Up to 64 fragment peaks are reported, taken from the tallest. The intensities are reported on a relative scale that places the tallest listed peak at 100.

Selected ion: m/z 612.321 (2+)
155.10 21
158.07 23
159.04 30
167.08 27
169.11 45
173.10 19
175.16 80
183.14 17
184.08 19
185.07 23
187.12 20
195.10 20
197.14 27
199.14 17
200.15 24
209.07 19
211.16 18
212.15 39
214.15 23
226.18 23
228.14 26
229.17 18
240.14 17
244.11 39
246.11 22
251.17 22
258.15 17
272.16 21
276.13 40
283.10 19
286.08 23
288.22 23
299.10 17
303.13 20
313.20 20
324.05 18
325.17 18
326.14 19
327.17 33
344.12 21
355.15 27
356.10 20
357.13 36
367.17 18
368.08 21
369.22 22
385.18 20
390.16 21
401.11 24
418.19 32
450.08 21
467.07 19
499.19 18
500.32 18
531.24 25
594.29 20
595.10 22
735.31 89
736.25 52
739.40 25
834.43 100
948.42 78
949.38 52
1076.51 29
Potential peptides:
1. M(ox)KNVGFIGWR (0.99)
Mods: oxidation on M1 | Molecular formula: C56H86N16O13S | Theoretical neutral mass: 1222.6281 Da | Share of listed intensity explained: 40% | Cleavages seen: 7 of 9 | Organism: Escherichia coli | Order not shown by the fragments: G5-F6, G8-W9
Fragment annotation: y1-NH3 = 158.07 | immonium W = 159.04 | y1 = 175.16 | b2-H2O = 258.15 | b2 = 276.13 | y2-NH3 = 344.12 | b3 = 390.16 | y3-NH3 = 401.11 | y3 = 418.19 | y4 = 531.24 | y6 = 735.31 | y6 M+1 = 736.25 | y7 = 834.43 | y8 = 948.42 | y8 M+1 = 949.38 | y9 = 1076.51

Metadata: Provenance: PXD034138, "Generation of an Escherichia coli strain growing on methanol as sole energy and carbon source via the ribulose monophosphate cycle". Organism of origin: Escherichia coli. Recorded for this sample: material: cells. Digestion was done with trypsin. Mass spectrometer used: Orbitrap Fusion Lumos. Expect fragment mass errors of up to 0.5 m/z.